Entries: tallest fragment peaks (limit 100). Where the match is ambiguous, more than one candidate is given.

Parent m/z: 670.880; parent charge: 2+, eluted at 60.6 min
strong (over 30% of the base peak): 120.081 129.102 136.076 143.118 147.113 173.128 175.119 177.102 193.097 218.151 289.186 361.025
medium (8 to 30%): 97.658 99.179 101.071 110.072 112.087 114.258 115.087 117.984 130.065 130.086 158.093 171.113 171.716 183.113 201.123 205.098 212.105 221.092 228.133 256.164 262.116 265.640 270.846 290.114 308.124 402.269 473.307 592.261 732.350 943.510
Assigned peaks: [(147.113, "y(1)"), (218.151, "y(2)"), (289.186, "y(3)"), (402.269, "y(4)"), (473.307, "y(5)"), (943.510, "y(9)"), (171.113, "b(2)"), (129.102, "y(1)-H2O"), (130.086, "y(1)-NH3"), (201.123, "y(2)-NH3"), (143.118, "a(2)"), (256.164, "int(ALA)"), (101.071, "Q immonium")]
What it could be:
* LGLNDNQLALAAK (99%)
Modified residues: none | Share of listed intensity explained: 38% | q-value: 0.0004 | Protein match: DUF3243 domain-containing protein (BG04_4010, A0A0B6AQH5) | Residues: 48-60 | Species: Priestia megaterium | Measured neutral mass: 1339.745 Da

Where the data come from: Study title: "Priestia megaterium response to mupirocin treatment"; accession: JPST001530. Taxon: Priestia megaterium NBRC 15308 = ATCC 14581. Conditions of this sample: strain: NBRC 15308 (ATCC 14581). The digesting enzyme was trypsin. Instrument used: Q Exactive.